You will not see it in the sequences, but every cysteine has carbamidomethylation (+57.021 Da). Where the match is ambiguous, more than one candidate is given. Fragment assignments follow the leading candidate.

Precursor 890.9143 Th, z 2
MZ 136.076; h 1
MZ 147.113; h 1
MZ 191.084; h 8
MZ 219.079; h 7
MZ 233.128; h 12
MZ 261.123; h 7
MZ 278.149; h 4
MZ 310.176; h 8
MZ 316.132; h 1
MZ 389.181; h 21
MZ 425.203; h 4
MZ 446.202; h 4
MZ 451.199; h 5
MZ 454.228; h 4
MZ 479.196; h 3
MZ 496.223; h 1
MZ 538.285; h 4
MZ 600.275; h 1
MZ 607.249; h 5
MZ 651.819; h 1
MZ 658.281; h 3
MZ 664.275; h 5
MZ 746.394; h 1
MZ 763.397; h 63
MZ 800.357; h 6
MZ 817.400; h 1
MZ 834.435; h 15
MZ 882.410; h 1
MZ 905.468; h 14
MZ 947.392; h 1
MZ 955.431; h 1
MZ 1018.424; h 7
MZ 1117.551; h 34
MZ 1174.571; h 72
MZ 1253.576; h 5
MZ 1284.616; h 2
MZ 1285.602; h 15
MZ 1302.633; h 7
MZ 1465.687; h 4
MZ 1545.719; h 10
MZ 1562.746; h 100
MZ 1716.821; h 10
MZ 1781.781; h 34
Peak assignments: 147.113 (y1); 310.176 (y2); 425.203 (y3); 538.285 (y4); 763.397 (y7); 834.435 (y8); 905.468 (y9); 1117.551 (y11); 1174.571 (y12); 1302.633 (y13); 651.819 (y13++); 1465.687 (y14); 1562.746 (y15); 817.400 (y16++); 219.079 (b2); 316.132 (b3); 479.196 (b4); 607.249 (b5); 664.275 (b6); 947.392 (b9); 1018.424 (b10); 1284.616 (y13-H2O); 1285.602 (y13-NH3); 1545.719 (y15-NH3); 600.275 (b6-CH4SO); 191.084 (a2); 451.199 (a4); 233.128 (int PY-CO); 261.123 (int PY); 389.181 (int PYQ); 446.202 (int PYQG); 454.228 (int PGALD); 658.281 (int PYQGPD); 136.076 (Imm-Y)
ID: M[+15.9949]APYQGPDAAPGALDYK, probability 99%
Calculated mass: 1779.8138 Da; Backbone bonds with an ion: 13 of 16; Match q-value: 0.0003; From protein: Alpha-actinin-4 (Actn4, P57780); Position in protein: 884-900; Order taken from the database: P7-D8, P11-A13

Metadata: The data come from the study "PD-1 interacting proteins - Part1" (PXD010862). The analysed material came from Mus musculus. Sample details: material: CD4+ effector T cells; extract: Strep-Tactin affinity purification of PD-1 complexes. The proteins were cleaved with trypsin. For these measurements the instrument was Orbitrap Fusion Lumos. Fragment peaks have been charge-reduced to 1+ wherever their charge could be determined.